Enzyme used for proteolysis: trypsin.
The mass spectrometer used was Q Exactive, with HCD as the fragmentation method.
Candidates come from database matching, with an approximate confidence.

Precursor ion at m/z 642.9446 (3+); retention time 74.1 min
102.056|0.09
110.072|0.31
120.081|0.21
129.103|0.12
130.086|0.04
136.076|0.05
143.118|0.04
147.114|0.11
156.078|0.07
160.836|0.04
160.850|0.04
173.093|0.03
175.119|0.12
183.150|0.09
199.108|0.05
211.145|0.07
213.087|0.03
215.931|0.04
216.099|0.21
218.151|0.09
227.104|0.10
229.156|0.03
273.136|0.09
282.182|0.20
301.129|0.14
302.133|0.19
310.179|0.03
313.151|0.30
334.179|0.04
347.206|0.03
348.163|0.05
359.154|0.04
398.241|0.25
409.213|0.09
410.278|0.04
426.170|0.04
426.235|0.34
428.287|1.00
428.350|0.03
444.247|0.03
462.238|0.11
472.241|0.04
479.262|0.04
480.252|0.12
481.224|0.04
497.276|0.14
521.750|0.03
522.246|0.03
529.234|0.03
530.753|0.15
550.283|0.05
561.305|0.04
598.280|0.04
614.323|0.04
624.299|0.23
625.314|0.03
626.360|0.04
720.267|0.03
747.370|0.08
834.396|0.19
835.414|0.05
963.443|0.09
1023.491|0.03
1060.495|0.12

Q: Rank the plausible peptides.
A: ETSGSEEFPESGEVDTAR
Match confidence: very high

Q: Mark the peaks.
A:
ion	m/z
a1	102.056
F immonium	120.081
y1	175.119
b2-H2O	213.087
y3	347.206
y4	462.238
y10-H2O++	521.750
y10-NH3++	522.246
y10++	530.753
y5	561.305
b7	720.267
y7	747.370
y8	834.396
y9	963.443
y10	1060.495

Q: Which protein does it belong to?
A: DNA-dependent protein kinase catalytic subunit (PRKDC, Q8QGX4, Gallus gallus), residues 498 to 515.

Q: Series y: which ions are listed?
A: y1, y3, y4, y5, y7, y8, y9 and y10.

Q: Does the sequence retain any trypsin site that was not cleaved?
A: No site was missed.

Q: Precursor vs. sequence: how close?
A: That is an error of -0.4 ppm, since the calculated m/z is 642.9448.